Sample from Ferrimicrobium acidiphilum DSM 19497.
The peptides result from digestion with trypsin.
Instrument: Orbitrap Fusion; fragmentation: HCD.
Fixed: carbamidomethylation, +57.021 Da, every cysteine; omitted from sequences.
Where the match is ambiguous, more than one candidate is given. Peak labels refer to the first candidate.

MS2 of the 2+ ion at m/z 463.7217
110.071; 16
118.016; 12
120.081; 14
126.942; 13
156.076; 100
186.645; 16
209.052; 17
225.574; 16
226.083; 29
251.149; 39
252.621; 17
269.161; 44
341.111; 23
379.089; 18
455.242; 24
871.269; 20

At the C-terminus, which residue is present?
It is histidine (H).

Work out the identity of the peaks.
110.071: imm H; 156.076: y1; 226.083: b2-H2O; 251.149: y2-H2O; 269.161: y2; 341.111: b3-H2O; 455.242: y3

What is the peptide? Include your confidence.
ENDLWLH
ID confidence: 0.95

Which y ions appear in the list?
y1, y2 and y3.

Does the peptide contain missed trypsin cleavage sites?
No site was missed.